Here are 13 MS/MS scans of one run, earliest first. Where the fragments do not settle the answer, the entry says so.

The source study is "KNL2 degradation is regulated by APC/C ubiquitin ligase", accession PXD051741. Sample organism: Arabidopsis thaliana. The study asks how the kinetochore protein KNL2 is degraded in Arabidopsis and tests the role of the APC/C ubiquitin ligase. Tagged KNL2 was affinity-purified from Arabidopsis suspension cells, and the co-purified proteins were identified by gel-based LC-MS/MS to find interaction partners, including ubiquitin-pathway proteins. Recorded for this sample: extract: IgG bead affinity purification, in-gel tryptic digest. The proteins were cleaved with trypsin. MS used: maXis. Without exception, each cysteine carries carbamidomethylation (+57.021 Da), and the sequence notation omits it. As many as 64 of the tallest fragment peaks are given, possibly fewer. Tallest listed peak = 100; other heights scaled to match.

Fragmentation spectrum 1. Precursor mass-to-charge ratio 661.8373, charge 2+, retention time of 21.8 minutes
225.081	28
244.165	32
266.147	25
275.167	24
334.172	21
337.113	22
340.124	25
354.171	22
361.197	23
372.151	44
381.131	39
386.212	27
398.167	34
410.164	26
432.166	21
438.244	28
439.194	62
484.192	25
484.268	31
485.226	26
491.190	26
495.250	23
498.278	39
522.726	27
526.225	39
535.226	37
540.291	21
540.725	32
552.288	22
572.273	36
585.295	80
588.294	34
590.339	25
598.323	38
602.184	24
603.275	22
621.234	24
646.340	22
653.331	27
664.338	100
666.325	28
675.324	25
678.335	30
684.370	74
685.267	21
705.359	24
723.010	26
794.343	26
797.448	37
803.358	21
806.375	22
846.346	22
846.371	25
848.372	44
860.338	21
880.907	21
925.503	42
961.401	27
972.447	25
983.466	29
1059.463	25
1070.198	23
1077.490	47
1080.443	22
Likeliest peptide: [Delta:H(2)C(2)]-QDQQLVSHDVK - moderate
Peak identities:
  585.30 y5
  684.37 y6 +V
  797.45 y7 +L
  925.50 y8 +Q
  398.17 b3 +[Delta:H(2)C(2)]-QDQ
  526.23 b4 +Q
  1077.49 b9
  334.17 y6-NH3^2+
  653.33 parent-NH3^2+
  340.12 int(SHD)
  372.15 int(DQQ)
  439.19 int(VSHD)

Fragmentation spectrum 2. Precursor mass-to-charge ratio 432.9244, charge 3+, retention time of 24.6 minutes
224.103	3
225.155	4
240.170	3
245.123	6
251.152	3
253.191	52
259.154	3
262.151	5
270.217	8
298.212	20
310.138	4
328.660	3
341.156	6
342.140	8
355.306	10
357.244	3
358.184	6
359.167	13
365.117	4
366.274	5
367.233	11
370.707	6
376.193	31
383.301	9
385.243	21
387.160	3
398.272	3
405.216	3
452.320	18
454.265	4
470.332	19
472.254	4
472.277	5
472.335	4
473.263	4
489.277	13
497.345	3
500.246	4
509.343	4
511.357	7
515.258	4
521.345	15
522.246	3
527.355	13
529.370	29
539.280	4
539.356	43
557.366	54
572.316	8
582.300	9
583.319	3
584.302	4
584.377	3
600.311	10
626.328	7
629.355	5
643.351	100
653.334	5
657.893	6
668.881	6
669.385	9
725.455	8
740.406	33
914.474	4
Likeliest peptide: unknown

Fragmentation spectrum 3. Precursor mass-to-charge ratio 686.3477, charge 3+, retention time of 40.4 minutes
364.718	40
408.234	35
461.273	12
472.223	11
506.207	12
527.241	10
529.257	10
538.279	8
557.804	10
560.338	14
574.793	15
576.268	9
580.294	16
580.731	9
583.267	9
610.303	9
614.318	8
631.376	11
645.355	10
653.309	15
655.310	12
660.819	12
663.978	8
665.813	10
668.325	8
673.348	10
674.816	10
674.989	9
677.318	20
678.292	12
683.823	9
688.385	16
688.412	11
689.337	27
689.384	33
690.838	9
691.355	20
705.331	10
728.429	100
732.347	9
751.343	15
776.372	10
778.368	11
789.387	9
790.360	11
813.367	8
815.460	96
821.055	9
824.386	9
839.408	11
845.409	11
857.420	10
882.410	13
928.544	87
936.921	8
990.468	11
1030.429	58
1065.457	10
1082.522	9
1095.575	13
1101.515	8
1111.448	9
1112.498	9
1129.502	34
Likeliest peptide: unknown

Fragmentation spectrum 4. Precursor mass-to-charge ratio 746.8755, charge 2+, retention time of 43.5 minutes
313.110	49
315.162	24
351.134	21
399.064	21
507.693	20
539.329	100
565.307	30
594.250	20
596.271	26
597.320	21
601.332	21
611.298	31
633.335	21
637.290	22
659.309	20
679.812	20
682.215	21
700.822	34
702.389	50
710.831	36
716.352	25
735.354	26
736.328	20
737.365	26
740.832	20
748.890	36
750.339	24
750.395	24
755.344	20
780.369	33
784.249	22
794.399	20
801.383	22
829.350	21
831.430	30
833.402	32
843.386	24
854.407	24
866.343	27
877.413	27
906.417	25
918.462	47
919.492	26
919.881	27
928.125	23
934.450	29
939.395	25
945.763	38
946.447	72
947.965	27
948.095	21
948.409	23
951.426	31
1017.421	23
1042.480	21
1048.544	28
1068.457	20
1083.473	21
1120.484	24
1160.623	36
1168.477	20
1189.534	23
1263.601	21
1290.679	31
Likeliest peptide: AMIEAGELVGAFER - weak
Peak identities:
  1048.54 y10
  1290.68 y12 +IE

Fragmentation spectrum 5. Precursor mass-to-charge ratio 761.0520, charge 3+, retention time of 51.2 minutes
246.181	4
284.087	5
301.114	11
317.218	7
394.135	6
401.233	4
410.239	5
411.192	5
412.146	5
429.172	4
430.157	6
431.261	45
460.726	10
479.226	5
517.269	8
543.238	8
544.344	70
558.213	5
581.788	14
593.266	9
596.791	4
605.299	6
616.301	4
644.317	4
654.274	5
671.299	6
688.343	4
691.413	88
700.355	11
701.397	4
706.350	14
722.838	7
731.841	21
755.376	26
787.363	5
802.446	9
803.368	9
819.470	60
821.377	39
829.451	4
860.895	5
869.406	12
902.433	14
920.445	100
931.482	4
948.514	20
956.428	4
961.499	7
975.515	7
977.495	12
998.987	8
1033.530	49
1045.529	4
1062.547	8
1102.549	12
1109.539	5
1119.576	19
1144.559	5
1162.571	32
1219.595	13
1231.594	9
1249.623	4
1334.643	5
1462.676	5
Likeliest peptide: unknown

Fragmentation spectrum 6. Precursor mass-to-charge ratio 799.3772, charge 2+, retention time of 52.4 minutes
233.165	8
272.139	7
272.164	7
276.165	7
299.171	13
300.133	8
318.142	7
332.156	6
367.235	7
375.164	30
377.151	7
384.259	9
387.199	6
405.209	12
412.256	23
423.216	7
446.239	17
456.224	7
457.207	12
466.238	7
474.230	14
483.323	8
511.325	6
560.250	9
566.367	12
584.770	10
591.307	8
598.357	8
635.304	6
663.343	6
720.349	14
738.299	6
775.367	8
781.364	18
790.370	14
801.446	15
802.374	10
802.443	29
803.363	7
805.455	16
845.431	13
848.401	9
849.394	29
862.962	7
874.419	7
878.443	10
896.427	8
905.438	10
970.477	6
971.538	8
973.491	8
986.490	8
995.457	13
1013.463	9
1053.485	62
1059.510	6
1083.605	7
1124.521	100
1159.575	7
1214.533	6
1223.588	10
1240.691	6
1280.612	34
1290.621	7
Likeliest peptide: [Acetyl]-QFGVAGFEESVETR - strong
Peak identities:
  276.17 y2 +TR
  405.21 y3 +E
  591.31 y5 +SV
  720.35 y6 +E
  849.39 y7 +E
  1053.49 y9 +GF
  1124.52 y10 +A
  1223.59 y11 +V
  1280.61 y12 +G
  318.14 b2 +[Acetyl]-QF
  375.16 b3 +G
  474.23 b4 +V
  387.20 y3-H2O
  300.13 b2-H2O
  456.22 b4-H2O
  457.21 b4-NH3
  446.24 a4
  790.37 parent-H2O^2+

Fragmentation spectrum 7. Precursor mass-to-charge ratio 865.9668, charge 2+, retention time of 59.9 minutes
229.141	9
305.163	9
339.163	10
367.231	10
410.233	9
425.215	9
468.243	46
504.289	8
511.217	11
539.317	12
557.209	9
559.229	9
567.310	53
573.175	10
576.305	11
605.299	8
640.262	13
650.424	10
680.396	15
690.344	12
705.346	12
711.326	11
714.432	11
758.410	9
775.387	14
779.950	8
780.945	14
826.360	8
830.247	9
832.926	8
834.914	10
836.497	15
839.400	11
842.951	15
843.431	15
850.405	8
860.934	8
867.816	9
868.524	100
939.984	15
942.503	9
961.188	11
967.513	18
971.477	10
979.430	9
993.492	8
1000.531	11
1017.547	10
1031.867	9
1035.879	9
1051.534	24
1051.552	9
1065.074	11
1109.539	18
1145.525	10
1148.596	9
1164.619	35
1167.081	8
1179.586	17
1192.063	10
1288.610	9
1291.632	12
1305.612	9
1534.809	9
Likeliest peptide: [Delta:H(2)C(2)]-VAVGDVIYIEANSGAVK - weak
Peak identities:
  775.39 y8
  1051.53 y10 +YI
  1164.62 y11 +I
  1534.81 y15
  468.24 b5
  567.31 b6 +V
  680.40 b7 +I
  539.32 a6

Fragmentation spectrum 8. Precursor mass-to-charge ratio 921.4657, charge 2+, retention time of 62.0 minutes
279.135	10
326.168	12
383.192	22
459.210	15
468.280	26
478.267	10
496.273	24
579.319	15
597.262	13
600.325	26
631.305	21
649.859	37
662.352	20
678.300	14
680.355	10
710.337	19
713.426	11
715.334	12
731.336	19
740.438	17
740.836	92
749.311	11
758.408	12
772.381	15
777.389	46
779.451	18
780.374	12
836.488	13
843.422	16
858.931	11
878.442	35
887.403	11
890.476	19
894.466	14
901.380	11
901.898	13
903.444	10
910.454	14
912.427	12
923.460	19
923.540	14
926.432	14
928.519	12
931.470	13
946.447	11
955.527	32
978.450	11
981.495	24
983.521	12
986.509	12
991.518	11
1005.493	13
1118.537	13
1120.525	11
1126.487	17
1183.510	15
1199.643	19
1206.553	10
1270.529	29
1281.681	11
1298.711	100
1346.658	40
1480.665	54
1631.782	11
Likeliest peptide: [Delta:H(2)C(2)]-LADGITTYSIIADSYGR - weak
Peak identities:
  597.26 y5
  894.47 y8 +IIA
  981.50 y9 +S
  1346.66 y12 +TTY
  1631.78 y15 +DGI
  326.17 b3 +[Delta:H(2)C(2)]-LAD
  383.19 b4 +G
  496.27 b5 +I
  478.27 b5-H2O
  579.32 b6-H2O
  680.36 b7-H2O
  843.42 b8-H2O
  468.28 a5

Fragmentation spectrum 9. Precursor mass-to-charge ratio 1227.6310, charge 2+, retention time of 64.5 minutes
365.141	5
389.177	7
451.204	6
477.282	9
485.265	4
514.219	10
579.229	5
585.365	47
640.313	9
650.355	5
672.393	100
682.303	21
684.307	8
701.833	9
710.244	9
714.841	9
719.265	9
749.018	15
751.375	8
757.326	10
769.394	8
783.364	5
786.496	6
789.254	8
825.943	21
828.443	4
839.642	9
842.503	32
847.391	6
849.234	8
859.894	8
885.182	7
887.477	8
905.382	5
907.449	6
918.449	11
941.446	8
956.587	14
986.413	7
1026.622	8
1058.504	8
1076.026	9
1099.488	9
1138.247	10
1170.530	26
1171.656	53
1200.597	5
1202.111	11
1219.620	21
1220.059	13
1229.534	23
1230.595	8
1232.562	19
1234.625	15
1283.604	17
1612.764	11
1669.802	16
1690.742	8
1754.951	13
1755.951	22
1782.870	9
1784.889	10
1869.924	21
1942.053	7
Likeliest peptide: [Delta:H(2)C(2)]-VGDSESVGGDGLAISELGISPEIVK - very weak
Peak identities:
  585.37 y5
  672.39 y6 +S
  842.50 y8 +GI
  1171.66 y11 +SEL
  1754.95 y18
  514.22 b5
  757.33 b8 +SVG
  986.41 b11 +GDG
  1099.49 b12 +L
  1170.53 b13 +A
  1283.60 b14 +I
  1612.76 b17 +SEL
  1669.80 b18 +G
  1782.87 b19 +I
  1869.92 b20 +S
  682.30 b7-H2O
  1755.95 y18 M+1

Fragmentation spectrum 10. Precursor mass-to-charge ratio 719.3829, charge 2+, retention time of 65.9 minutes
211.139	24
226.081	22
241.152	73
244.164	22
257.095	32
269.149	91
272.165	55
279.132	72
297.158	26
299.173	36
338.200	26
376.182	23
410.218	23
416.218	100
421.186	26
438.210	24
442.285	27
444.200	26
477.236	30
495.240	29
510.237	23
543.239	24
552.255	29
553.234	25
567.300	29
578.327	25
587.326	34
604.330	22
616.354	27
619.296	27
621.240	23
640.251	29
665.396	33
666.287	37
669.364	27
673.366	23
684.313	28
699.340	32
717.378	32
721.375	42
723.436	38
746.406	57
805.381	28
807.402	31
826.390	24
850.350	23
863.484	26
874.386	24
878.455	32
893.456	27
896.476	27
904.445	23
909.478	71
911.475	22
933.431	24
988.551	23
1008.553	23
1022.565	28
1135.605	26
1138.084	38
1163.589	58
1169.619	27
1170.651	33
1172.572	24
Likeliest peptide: [Delta:H(2)C(2)]-LEFLYDSGLAVGK - very weak
Peak identities:
  746.41 y8
  909.48 y9 +Y
  1022.57 y10 +L
  1169.62 y11 +F
  269.15 b2 +[Delta:H(2)C(2)]-LE
  416.22 b3 +F
  807.40 b6 +LYD
  933.43 b8-H2O
  241.15 a2

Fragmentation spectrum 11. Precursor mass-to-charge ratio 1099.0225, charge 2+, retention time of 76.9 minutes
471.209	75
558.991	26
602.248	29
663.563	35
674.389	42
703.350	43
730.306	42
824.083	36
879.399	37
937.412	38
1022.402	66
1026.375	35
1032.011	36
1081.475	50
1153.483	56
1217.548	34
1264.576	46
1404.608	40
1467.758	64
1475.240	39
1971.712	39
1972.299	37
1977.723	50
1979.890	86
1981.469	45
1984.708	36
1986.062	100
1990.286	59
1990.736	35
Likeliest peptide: [Delta:H(2)C(2)]-SDLEMQYETLQEELMALK - weak
Peak identities:
  471.21 b4
  602.25 b5 +M
  730.31 b6 +Q
  1022.40 b8 +YE

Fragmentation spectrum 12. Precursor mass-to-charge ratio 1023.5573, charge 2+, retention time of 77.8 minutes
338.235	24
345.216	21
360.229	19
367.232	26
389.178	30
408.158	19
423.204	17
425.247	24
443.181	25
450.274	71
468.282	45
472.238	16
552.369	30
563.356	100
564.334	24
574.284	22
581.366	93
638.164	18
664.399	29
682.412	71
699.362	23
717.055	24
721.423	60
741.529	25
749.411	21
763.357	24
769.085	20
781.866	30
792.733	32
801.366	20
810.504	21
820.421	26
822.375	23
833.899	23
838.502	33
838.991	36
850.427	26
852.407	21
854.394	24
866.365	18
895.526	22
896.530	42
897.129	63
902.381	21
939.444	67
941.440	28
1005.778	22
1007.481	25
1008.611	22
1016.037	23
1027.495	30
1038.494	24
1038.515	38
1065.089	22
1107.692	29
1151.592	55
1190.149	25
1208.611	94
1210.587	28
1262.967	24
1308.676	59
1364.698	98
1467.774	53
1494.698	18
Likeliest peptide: [Delta:H(2)C(2)]-VLQTITGVGLVSEVFNESK - strong
Peak identities:
  852.41 y7
  939.44 y8 +S
  1038.52 y9 +V
  1151.59 y10 +L
  1208.61 y11 +G
  1364.70 y13 +GV
  367.23 b3 +[Delta:H(2)C(2)]-VLQ
  468.28 b4 +T
  581.37 b5 +I
  682.41 b6 +T
  838.50 b8 +GV
  895.53 b9 +G
  1008.61 b10 +L
  1107.69 b11 +V
  450.27 b4-H2O
  563.36 b5-H2O
  564.33 b5-NH3
  664.40 b6-H2O
  721.42 b7-H2O
  810.50 a8

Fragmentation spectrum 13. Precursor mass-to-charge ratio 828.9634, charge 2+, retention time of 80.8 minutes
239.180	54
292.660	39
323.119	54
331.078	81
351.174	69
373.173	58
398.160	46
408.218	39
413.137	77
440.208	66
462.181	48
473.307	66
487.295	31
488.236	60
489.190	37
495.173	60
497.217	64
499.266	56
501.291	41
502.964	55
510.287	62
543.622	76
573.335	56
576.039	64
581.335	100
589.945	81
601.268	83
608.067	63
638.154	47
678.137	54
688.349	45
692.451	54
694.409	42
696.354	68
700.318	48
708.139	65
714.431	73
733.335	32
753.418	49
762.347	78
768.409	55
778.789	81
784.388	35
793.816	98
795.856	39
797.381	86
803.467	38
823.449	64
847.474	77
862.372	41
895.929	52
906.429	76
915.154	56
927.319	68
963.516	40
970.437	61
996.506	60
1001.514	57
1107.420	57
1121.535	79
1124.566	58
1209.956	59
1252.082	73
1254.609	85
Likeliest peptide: [Delta:H(2)C(2)]-AGELIALDFIDNVIK - very weak
Peak identities:
  473.31 y4
  963.52 y8
  510.29 b5
  581.34 b6 +A
  694.41 b7 +L